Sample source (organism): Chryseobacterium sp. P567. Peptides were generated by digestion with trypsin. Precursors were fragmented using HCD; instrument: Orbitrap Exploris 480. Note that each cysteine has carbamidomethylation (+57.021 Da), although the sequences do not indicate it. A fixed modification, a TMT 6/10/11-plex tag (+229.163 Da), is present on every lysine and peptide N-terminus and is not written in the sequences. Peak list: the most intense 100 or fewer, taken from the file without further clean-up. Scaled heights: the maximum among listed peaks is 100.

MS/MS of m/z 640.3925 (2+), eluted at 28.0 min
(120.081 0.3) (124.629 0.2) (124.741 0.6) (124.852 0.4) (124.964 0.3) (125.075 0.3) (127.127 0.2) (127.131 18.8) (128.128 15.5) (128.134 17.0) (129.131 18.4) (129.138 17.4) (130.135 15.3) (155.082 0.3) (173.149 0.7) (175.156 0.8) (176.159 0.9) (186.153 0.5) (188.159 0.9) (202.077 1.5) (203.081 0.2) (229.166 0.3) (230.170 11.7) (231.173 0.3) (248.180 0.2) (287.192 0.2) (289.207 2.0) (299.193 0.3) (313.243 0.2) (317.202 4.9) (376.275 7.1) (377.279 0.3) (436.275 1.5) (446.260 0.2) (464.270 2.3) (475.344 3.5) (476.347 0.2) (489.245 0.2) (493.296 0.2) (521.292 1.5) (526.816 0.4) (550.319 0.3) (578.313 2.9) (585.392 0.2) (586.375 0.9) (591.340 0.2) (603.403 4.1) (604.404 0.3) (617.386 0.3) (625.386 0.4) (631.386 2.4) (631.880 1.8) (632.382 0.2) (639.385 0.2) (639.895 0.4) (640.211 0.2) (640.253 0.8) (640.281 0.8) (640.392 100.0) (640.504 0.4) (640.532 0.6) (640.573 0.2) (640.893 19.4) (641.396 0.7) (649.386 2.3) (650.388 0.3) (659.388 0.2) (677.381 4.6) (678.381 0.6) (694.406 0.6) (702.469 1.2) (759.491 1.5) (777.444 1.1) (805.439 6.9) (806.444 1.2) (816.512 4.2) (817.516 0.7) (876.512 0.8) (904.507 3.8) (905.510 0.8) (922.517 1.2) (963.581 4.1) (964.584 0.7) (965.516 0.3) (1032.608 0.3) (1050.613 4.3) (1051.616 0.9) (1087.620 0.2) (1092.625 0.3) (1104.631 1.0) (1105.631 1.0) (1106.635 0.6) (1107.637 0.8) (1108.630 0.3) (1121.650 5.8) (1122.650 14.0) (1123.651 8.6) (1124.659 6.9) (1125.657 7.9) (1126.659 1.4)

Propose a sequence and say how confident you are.
SFGGVQVK
ID confidence: almost certain
Lower-ranked matches: none found

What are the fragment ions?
[(376.275, "y_1"), (475.344, "y_2"), (603.403, "y_3"), (702.469, "y_4"), (759.491, "y_5"), (816.512, "y_6"), (963.581, "y_7"), (317.202, "b_1"), (464.270, "b_2"), (521.292, "b_3"), (578.313, "b_4"), (677.381, "b_5"), (805.439, "b_6"), (904.507, "b_7"), (585.392, "y_3-H2O"), (586.375, "y_3-NH3"), (446.260, "b_2-H2O"), (289.207, "a_1"), (436.275, "a_2"), (493.296, "a_3"), (550.319, "a_4"), (649.386, "a_5"), (777.444, "a_6"), (876.512, "a_7"), (631.386, "parent-H2O(2+)"), (631.880, "parent-NH3(2+)"), (640.392, "parent(2+)"), (120.081, "Imm-F"), (230.170, "tag ion"), (127.127, "tag reporter"), (127.131, "tag reporter"), (128.128, "tag reporter"), (128.134, "tag reporter"), (129.131, "tag reporter"), (129.138, "tag reporter"), (130.135, "tag reporter"), (231.173, "tag ion iso1"), (377.279, "y_1 iso1"), (476.347, "y_2 iso1"), (604.404, "y_3 iso1"), (632.382, "parent-NH3(2+) iso1"), (650.388, "a_5 iso1"), (678.381, "b_5 iso1"), (806.444, "b_6 iso1"), (817.516, "y_6 iso1"), (905.510, "b_7 iso1"), (964.584, "y_7 iso1")]

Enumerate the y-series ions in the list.
y1, y2, y3, y4, y5, y6 and y7.

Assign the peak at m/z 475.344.
m/z 475.344 = y_2; the last 2 residues (VK), charge 1+.

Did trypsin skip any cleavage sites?
Missed cleavages: none.